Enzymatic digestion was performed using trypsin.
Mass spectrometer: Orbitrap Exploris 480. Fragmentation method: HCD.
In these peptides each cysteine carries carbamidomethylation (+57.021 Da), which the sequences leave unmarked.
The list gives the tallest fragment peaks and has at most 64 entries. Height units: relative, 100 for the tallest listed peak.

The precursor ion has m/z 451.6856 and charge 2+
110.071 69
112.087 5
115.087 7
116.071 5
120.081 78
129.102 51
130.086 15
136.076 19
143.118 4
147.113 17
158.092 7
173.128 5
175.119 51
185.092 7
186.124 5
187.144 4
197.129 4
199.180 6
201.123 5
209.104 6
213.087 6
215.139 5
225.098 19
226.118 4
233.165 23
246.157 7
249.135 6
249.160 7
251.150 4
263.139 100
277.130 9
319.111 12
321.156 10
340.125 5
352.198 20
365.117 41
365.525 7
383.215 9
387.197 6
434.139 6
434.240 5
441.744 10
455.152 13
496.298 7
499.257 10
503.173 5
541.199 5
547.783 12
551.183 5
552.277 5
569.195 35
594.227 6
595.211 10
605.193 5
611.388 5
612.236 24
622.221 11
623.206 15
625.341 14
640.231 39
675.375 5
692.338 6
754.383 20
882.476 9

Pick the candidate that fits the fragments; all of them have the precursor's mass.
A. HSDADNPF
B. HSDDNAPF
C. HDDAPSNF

B, which is HSDDNAPF. Matched b and y ions per candidate: 4 for A, 6 for B and 0 for C.

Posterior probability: 98%
Peak assignments: 110.071 imm. H, 120.081 imm. F, 225.098 b2, 263.139 y2, 340.125 b3, 455.152 b4, 541.199 a5, 551.183 b5-18, 569.195 b5, 612.236 a6, 622.221 b6-18, 623.206 b6-17, 640.231 b6